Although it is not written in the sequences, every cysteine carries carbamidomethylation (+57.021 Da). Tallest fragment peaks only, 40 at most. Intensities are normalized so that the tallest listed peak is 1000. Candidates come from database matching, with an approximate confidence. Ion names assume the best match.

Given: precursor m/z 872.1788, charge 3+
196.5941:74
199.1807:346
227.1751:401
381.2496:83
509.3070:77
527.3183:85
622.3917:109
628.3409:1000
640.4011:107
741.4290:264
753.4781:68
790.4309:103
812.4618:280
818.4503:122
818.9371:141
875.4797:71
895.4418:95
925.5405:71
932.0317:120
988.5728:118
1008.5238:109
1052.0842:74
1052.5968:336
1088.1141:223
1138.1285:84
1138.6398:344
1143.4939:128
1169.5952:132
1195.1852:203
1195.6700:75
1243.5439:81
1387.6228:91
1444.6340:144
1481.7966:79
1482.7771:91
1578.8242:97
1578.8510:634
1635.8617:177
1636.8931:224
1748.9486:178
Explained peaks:
a2	199.18
b2	227.18
internal LLGP	381.25
b7-H2O	622.39
y6	628.34
b7	640.40
y7	741.43
b8	753.48
y8	812.46
y16²⁺	818.45
y9	925.54
y21²⁺	1052.08
y23²⁺	1138.13
y11	1169.60
y14	1481.80
y15	1578.85
y16	1635.86
y17	1748.95
Ranking:
1. LLLTAGALLLGPPSKDELALPATSPR (confidence 99%)
Calculated mass: 2613.5105 Da
Intensity explained: 58%
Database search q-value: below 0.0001
Protein match: Pantetheine-phosphate adenylyltransferase family protein (SMACR_07437, A0A8S8ZP80)
Protein positions: 268-293
Species: Sordaria macrospora
Neutral mass: 2613.515 Da

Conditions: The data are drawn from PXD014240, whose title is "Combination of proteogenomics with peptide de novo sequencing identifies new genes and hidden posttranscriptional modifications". The sample originates from Sordaria macrospora. Sample details: strain: R19027 (wild type); genotype: wild type; genome: PRJNA391581; material: mycelium; time: 7 days; medium: BMM liquid medium; method: trypsin digestion, pH 8. Digestion was done with trypsin.